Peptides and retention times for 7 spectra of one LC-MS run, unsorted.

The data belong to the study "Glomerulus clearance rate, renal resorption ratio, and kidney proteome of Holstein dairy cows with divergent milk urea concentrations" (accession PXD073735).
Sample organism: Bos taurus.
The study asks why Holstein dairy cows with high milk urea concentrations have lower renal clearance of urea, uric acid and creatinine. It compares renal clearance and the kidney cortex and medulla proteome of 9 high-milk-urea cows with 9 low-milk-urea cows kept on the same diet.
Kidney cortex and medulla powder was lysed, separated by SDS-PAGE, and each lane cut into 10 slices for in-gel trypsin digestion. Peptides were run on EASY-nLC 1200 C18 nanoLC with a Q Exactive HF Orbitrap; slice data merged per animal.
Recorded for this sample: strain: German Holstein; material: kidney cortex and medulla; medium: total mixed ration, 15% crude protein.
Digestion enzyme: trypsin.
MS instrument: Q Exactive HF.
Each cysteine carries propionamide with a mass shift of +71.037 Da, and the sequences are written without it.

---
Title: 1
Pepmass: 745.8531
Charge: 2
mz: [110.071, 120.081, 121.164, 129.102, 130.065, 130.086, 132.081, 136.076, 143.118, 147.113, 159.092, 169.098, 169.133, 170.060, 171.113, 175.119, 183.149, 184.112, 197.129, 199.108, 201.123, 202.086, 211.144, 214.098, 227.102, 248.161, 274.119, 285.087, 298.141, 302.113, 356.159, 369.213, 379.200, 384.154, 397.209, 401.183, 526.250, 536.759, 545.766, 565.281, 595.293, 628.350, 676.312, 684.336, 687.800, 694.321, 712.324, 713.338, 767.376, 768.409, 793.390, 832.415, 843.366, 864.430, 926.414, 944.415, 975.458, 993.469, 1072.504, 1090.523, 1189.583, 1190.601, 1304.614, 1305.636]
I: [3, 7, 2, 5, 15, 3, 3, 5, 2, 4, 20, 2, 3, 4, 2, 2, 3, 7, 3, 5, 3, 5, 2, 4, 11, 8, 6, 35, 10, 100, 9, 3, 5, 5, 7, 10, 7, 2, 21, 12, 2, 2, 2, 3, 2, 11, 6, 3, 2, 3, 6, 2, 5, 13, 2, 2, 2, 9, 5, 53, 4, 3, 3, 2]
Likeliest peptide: WDVPEAVEWMTK
Confidence: 99%
Fragment ions:
| m/z | ion |
|---|---|
| 129.102 | y1-H2O |
| 130.086 | y1-NH3 |
| 143.118 | int. AV-CO |
| 147.113 | y1 |
| 159.092 | immonium W |
| 169.133 | int. VP-CO |
| 171.113 | int. AV |
| 197.129 | int. VP |
| 199.108 | int. PE-CO |
| 227.102 | int. PE |
| 248.161 | y2 |
| 274.119 | a2 |
| 298.141 | int. PEA |
| 302.113 | b2 |
| 379.200 | y3 |
| 397.209 | int. VPEA |
| 401.183 | b3 |
| 526.250 | int. PEAVE |
| 536.759 | y9-H2O^2+ |
| 545.766 | y9^2+ |
| 565.281 | y4 |
| 595.293 | y10^2+ |
| 676.312 | y5-H2O |
| 694.321 | y5 |
| 712.324 | int. PEAVEW |
| 793.390 | y6 |
| 864.430 | y7 |
| 926.414 | b8 |
| 975.458 | y8-H2O |
| 993.469 | y8 |
| 1072.504 | y9-H2O |
| 1090.523 | y9 |
| 1189.583 | y10 |
| 1304.614 | y11 |
Eluted at 79.8 min

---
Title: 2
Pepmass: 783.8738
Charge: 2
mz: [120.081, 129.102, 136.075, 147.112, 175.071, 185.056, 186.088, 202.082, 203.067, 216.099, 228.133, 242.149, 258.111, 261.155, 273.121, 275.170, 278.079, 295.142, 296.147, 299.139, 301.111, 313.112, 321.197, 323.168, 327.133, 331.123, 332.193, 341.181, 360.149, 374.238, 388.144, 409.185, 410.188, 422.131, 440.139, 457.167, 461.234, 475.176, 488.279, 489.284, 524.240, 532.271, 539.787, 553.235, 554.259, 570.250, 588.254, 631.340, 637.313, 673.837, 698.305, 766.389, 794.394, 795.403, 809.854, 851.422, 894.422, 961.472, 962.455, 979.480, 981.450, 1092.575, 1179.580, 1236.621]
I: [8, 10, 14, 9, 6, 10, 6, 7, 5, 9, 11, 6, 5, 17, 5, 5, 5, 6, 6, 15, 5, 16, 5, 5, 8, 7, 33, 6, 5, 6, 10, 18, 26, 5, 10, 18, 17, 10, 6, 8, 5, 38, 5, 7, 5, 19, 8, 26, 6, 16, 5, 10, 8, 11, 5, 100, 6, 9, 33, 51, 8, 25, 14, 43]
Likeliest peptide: DSQGSLQGYVAEGGAK
Confidence: 99%
Fragment ions:
| m/z | ion |
|---|---|
| 129.102 | y1-H2O |
| 136.075 | immonium Y |
| 147.112 | y1 |
| 175.071 | a2 |
| 185.056 | b2-H2O |
| 186.088 | int. QG |
| 203.067 | b2 |
| 216.099 | int. SQ |
| 242.149 | int. LQ |
| 273.121 | int. SQG |
| 275.170 | y3 |
| 313.112 | b3-H2O |
| 331.123 | b3 |
| 332.193 | y4 |
| 360.149 | a4 |
| 388.144 | b4 |
| 457.167 | b5-H2O |
| 461.234 | y5 |
| 475.176 | b5 |
| 532.271 | y6 |
| 570.250 | b6-H2O |
| 588.254 | b6 |
| 631.340 | y7 |
| 673.837 | y14-H2O^2+ |
| 698.305 | b7-H2O |
| 794.394 | y8 |
| 851.422 | y9 |
| 961.472 | y10-H2O |
| 962.455 | y10-NH3 |
| 979.480 | y10 |
| 1092.575 | y11 |
| 1179.580 | y12 |
| 1236.621 | y13 |
Eluted at 40.9 min

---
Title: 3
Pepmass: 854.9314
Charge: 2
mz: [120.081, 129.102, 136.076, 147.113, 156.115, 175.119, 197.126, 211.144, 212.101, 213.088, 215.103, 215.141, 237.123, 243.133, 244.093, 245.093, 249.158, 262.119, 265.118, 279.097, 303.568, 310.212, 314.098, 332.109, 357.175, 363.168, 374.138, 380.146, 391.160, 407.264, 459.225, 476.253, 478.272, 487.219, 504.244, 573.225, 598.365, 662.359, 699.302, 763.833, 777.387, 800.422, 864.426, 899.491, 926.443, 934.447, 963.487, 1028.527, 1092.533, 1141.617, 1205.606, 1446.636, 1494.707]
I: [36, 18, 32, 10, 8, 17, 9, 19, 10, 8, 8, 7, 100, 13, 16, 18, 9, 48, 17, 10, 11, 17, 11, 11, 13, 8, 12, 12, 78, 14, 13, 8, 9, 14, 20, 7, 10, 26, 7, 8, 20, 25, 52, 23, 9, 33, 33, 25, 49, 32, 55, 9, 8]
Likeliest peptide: FNEILEVSDGIM[Oxidation]VAR
Confidence: 99%
Fragment ions:
| m/z | ion |
|---|---|
| 120.081 | immonium F |
| 175.119 | y1 |
| 243.133 | int. EI |
| 244.093 | int. NE |
| 245.093 | b2-NH3 |
| 262.119 | b2 |
| 357.175 | int. NEI |
| 363.168 | a3 |
| 374.138 | b3-NH3 |
| 391.160 | b3 |
| 476.253 | a4 |
| 487.219 | b4-NH3 |
| 504.244 | b4 |
| 598.365 | y6-CH4SO |
| 662.359 | y6 |
| 777.387 | y7 |
| 800.422 | y8-CH4SO |
| 864.426 | y8 |
| 899.491 | y9-CH4SO |
| 963.487 | y9 |
| 1092.533 | y10 |
| 1141.617 | y11-CH4SO |
| 1205.606 | y11 |
Eluted at 67.8 min

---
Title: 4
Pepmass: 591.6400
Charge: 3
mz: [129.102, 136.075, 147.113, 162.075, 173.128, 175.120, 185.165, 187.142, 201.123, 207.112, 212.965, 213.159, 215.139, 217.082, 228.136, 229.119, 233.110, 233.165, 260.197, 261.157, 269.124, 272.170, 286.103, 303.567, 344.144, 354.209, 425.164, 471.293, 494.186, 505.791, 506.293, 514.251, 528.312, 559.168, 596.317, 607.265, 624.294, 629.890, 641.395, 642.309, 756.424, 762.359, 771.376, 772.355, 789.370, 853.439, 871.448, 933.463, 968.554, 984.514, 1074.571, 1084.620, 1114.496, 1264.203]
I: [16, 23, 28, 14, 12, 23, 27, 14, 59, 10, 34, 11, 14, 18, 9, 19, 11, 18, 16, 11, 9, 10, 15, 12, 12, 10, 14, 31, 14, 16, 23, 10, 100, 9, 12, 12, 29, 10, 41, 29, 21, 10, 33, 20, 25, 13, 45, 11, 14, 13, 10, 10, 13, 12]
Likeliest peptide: QPSESIFLDDLGPNLK
Confidence: 99%
Fragment ions:
| m/z | ion |
|---|---|
| 129.102 | y1-H2O |
| 147.113 | y1 |
| 173.128 | int. SI-CO |
| 201.123 | int. SI |
| 217.082 | int. SE |
| 228.136 | int. NL |
| 229.119 | int. LD |
| 233.165 | int. IF-CO |
| 260.197 | y2 |
| 261.157 | int. IF |
| 269.124 | int. GPN |
| 344.144 | int. LDD |
| 425.164 | b4-NH3 |
| 471.293 | y4 |
| 514.251 | int. PSESI |
| 528.312 | y5 |
| 624.294 | b6-H2O |
| 641.395 | y6 |
| 642.309 | b6 |
| 756.424 | y7 |
| 771.376 | b7-H2O |
| 772.355 | b7-NH3 |
| 789.370 | b7 |
| 853.439 | y8-H2O |
| 871.448 | y8 |
| 1114.496 | b10-H2O |
Eluted at 72.2 min

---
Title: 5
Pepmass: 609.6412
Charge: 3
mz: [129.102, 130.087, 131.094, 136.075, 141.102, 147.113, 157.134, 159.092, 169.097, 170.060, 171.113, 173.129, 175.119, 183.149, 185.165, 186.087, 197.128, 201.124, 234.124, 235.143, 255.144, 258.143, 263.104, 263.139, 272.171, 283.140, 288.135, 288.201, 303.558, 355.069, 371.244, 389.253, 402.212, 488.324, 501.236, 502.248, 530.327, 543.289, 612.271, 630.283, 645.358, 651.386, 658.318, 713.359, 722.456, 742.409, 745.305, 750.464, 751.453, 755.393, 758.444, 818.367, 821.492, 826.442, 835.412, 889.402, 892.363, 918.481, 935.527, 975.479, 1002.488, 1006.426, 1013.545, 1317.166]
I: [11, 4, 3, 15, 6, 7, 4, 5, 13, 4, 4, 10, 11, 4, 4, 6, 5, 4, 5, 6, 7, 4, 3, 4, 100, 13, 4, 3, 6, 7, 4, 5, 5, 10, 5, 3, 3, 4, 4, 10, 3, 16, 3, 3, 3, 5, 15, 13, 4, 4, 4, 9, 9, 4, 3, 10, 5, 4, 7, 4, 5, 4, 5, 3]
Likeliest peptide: KFLVYVANFDENDPR
Confidence: 99%
Fragment ions:
| m/z | ion |
|---|---|
| 136.075 | immonium Y |
| 171.113 | int. VA |
| 175.119 | y1 |
| 186.087 | int. AN |
| 235.143 | int. VY-CO |
| 255.144 | y2-NH3 |
| 263.104 | int. FD |
| 263.139 | int. VY |
| 272.171 | y2 |
| 371.244 | b3-H2O |
| 389.253 | b3 |
| 488.324 | b4 |
| 501.236 | y4 |
| 612.271 | y5-H2O |
| 630.283 | y5 |
| 651.386 | b5 |
| 722.456 | a6 |
| 745.305 | y6 |
| 750.464 | b6 |
| 821.492 | b7 |
| 892.363 | y7 |
| 935.527 | b8 |
| 1006.426 | y8 |
Eluted at 60.2 min

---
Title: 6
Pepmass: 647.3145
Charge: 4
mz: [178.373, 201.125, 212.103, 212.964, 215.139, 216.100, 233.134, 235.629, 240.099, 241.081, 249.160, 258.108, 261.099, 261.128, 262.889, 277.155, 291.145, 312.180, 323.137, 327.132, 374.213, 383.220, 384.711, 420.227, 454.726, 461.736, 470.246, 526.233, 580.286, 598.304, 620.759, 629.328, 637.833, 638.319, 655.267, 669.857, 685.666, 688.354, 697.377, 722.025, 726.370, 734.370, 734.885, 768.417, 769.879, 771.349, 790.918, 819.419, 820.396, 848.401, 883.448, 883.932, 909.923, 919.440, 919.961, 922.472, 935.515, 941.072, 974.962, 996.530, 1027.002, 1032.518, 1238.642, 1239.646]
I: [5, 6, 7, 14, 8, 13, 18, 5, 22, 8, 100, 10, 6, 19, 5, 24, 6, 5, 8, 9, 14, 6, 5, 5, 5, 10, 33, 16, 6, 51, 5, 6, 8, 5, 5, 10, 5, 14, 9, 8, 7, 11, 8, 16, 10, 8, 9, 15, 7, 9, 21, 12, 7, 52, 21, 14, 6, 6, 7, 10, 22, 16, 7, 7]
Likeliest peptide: YIEQSQAEVYHNQLDAVQSAHR
Confidence: 99%
Fragment ions:
| m/z | ion |
|---|---|
| 216.100 | int. QS |
| 233.134 | y6^3+ |
| 235.629 | y4^2+ |
| 240.099 | int. EQ-H2O |
| 249.160 | a2 |
| 258.108 | int. EQ |
| 277.155 | b2 |
| 291.145 | y5-NH3^2+ |
| 312.180 | y2 |
| 383.220 | y3 |
| 384.711 | y7^2+ |
| 470.246 | y4 |
| 580.286 | y5-H2O |
| 598.304 | y5 |
| 688.354 | y12^2+ |
| 697.377 | y6 |
| 768.417 | y7 |
| 769.879 | y13^2+ |
| 819.419 | y14^2+ |
| 820.396 | b7 |
| 883.448 | y8 |
| 883.932 | y15^2+ |
| 909.923 | b15^2+ |
| 919.440 | y16^2+ |
| 974.962 | y17-NH3^2+ |
| 996.530 | y9 |
| 1027.002 | y18^2+ |
| 1238.642 | y11 |
| 1239.646 | y11 isotope |
Likely also present: M[Oxidation]LLADQGQSWK [z=2] - b2 261.128, b3 374.213, y3 420.227, y7 848.401, y9 1032.518
Eluted at 40.3 min

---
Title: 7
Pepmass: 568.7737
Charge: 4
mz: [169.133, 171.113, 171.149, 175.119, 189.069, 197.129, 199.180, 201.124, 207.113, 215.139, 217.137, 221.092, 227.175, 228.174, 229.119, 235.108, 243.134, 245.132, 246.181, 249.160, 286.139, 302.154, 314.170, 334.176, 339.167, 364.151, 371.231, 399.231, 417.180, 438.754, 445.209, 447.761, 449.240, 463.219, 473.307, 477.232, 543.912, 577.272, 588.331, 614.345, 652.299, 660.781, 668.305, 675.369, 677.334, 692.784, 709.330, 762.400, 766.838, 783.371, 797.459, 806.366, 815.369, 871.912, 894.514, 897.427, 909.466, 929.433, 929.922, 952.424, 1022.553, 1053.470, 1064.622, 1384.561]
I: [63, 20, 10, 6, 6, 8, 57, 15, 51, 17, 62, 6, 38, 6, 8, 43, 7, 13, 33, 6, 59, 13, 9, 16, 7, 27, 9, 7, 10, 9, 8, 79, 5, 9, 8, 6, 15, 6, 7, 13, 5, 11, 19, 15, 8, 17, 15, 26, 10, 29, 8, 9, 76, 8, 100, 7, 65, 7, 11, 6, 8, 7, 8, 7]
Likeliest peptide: IMGLDLPDGGHLTHGYM[Oxidation]SDVK
Confidence: 99%
Fragment ions:
| m/z | ion |
|---|---|
| 217.137 | a2 |
| 245.132 | b2 |
| 246.181 | y2 |
| 286.139 | int. GLD |
| 302.154 | b3 |
| 417.180 | int. MGLD |
| 543.912 | y15^3+ |
| 577.272 | y5-H2O |
| 652.299 | y11^2+ |
| 677.334 | y13-CH4SO^2+ |
| 709.330 | y13^2+ |
| 766.838 | y14^2+ |
| 806.366 | y15-H2O^2+ |
| 815.369 | y7 |
| 871.912 | y16^2+ |
| 897.427 | y17-CH4SO^2+ |
| 929.433 | y17^2+ |
| 952.424 | y8 |
| 1053.470 | y9 |
Likely also present: YAEIYGIPSAHTLLR [z=3] - y1 175.119, b2 235.108, b3 364.151, b4 477.232, y7 797.459, y8 894.514, y10 1064.622
Eluted at 59.6 min